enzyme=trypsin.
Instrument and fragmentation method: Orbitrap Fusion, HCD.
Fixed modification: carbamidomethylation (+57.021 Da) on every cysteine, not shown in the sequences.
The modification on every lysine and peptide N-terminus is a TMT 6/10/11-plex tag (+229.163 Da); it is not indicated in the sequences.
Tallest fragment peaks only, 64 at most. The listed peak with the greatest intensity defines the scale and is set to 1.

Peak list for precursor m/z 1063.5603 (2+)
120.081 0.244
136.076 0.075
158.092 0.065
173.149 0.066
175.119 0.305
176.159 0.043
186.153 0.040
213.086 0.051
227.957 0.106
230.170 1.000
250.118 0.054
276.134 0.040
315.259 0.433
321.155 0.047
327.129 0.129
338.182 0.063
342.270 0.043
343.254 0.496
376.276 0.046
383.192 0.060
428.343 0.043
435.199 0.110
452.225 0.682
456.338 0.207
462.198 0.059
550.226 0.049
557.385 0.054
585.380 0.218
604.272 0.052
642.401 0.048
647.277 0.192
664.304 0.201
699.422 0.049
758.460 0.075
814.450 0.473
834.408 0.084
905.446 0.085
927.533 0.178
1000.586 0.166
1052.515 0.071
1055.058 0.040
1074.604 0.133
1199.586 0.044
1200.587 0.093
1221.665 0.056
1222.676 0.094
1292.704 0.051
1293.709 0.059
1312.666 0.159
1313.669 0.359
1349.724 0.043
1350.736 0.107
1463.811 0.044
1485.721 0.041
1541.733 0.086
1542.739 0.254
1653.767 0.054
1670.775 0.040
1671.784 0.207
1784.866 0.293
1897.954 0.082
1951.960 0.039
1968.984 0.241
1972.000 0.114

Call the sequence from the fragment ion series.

The uncharged mass of the precursor at m/z 1063.5603 (2+) is 2125.106 Da.

y series, C-terminal residue first, counted from water plus a proton (19.018):
y1 175.119: +156.101 = R
y2 338.182: +163.063 = Y
y3 452.225: +114.043 = N
y5 664.304: +212.079 = a gap consistent with D + P
y7 834.408: +170.104 = a gap consistent with A + V, or G + L/I
y8 905.446: +71.038 = A
y9 1052.515: +147.069 = F
y10 1199.586: +147.071 = F
y11 1312.666: +113.080 = L/I
y? 1541.733: +229.067 = a gap consistent with D + N
y? 1670.775: +129.042 = E
From the end of the y ladder to the whole peptide (MH+): 455.34 = perhaps L/I + L/I, after taking off the terminal +229.16

The b ladder begins at 1.007 (a proton) and is read from the N-terminus:
b1 343.254: +342.247 = L/I with the terminal +229.16
b2 456.338: +113.084 = L/I
b3 585.380: +129.042 = E
b4 642.401: +57.021 = G
b5 699.422: +57.021 = G
b6 814.450: +115.028 = D
b7 927.533: +113.083 = L/I
b8 1074.604: +147.071 = F
b9 1221.665: +147.061 = F
b10 1292.704: +71.039 = A
b11 1349.724: +57.020 = G

Joining the ladders at b 1349.724 and y 664.304: 113.09 = L/I

So far the sequence reads LLEGGDLFFAGL{212.079}NYR, with masses in place of the unread parts. Mass does not tell L from I, so L stands for either.

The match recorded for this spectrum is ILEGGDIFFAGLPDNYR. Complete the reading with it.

PD accounts for the 212.079 gap (calc. 212.080).
Peptide mass: 2125.105 Da (calculated).

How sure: firm
Ions assigned: imm F (120.081) | imm Y (136.076) | y1-NH3 (158.092) | y1 (175.119) | int PD (213.086) | cleaved tag (230.170) | int FAG (276.134) | a1 (315.259) | y2-NH3 (321.155) | int PDN (327.129) | y2 (338.182) | b1 (343.254) | int GLPD (383.192) | a2 (428.343) | y3-NH3 (435.199) | y3 (452.225) | b2 (456.338) | y4-NH3 (550.226) | a3 (557.385) | b3 (585.380) | b4 (642.401) | y5-NH3 (647.277) | y5 (664.304) | b5 (699.422) | b6 (814.450) | y7 (834.408) | y8 (905.446) | b7 (927.533) | y9 (1052.515) | b8 (1074.604) | y10 (1199.586) | b9 (1221.665) | b10 (1292.704) | b10 13C (1293.709) | y11 (1312.666) | b11 (1349.724) | y14 (1541.733) | y15 (1670.775)